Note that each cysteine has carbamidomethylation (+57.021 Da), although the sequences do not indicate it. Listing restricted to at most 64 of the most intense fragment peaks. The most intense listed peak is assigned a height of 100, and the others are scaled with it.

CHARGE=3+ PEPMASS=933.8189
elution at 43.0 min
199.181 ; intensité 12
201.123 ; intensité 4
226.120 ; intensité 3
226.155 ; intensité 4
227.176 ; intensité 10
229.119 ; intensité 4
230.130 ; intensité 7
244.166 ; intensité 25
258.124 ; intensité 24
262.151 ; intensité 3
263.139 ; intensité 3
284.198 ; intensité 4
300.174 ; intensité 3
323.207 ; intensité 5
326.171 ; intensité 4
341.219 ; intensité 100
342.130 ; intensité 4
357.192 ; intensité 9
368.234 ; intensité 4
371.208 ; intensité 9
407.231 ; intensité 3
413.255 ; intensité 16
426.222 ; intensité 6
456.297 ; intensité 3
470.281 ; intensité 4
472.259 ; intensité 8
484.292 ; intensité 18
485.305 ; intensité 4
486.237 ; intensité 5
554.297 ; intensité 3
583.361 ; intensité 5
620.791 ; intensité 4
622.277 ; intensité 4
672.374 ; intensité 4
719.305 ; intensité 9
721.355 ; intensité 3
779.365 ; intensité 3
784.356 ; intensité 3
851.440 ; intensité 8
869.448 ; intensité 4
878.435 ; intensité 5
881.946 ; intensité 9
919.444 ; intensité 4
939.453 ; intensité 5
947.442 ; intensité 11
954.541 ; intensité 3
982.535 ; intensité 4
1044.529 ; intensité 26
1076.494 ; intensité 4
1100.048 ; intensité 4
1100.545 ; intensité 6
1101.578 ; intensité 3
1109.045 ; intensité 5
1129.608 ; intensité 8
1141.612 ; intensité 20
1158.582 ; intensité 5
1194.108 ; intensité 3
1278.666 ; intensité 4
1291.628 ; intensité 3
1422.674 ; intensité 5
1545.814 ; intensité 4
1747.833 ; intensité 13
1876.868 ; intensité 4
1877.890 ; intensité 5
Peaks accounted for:
mz,ion
244.166,y2+ +PK
341.219,y3+ +P
472.259,y4+ +M
672.374,y6+ +SL
1141.612,y10+
1278.666,y11+ +H
1545.814,y14+ +GPL
881.946,y16++ +GC
1877.890,y17+ +D
939.453,y17++
1044.529,y19++ +PL
1109.045,y20++ +E
1158.582,y21++ +V
1194.108,y22++ +A
227.176,b2+ +LL
413.255,b3+ +W
484.292,b4+ +A
583.361,b5+ +V
226.155,y2-H2O+
323.207,y3-H2O+
1100.048,y20-H2O++
869.448,b16-H2O++
199.181,a2+
456.297,a4+
201.123,internal SL
229.119,internal VE
230.130,internal WA-CO
258.124,internal WA
326.171,internal VEP
357.192,internal WAV
371.208,internal LWA
486.237,internal WAVE
1100.545,y20-H2O++ iso1
Top hit: LLWAVEPLDGCGPLHPSWVSLMPPK (confidence 0.99)
Mods: only the fixed ones | Formula: C131H199N31O33S2 | Theoretical neutral mass: 2798.4288 Da | Precursor mass error: +2.2 ppm | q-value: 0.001 | Residues the ladder does not order: P7-L8, G10-C11, G12-L14, P16-V19, S20-L21, P24-K25

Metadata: Proteins were cut into peptides with trypsin. Peptides were fragmented with HCD and the spectra were recorded on Q Exactive.